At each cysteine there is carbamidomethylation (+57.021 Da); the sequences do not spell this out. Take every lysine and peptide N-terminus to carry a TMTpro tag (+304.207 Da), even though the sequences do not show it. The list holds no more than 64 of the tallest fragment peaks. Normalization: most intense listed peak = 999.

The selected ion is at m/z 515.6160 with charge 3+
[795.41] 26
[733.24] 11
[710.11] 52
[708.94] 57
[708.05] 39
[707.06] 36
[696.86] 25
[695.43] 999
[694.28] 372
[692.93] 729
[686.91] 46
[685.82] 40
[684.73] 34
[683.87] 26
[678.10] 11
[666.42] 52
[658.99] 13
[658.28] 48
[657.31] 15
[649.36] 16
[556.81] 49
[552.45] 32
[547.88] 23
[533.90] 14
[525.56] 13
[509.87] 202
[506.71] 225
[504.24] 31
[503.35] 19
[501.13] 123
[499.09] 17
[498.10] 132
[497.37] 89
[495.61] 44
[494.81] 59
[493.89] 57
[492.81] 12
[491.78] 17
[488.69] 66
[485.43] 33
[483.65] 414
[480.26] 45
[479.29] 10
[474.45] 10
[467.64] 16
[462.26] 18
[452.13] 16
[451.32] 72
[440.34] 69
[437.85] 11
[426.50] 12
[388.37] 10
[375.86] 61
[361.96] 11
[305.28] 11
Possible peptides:
#1 RCEENTK 90%
PTMs: only the fixed ones | Chemical formula: C51[13C]14H111N15[15N]4O21S | Theoretical neutral mass: 1543.8274 Da | Bonds covered: 4 of 6 | From protein: SEC14-like protein 1 (SEC14L1, Q92503) | Protein positions: 377-383 | Organism: Homo sapiens | Stretches of unproven order: R1-E3
Peak assignments:
| m/z | ion |
|---|---|
| 440.34 | b4++ |
| 451.32 | y1 |
| 452.13 | y1 isotope |
| 497.37 | b5++ |
| 509.87 | p-H2O+++ |
| 547.88 | b6++ |
| 552.45 | y2 |
| 666.42 | y3 |
| 795.41 | y4 |

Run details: The sample was obtained from Homo sapiens. The sample: material: cultured cells; health: pancreatic ductal adenocarcinoma (KRAS mutant); extract: total peptides (global proteome); multiplexed conditions: SCH772984 1 uM vs vehicle (DMSO), 1 h and 24 h; fraction: 15. Proteolysis: trypsin. Instrument and fragmentation method: Orbitrap Fusion Lumos, CID. Fragment tolerance: 0.5 m/z.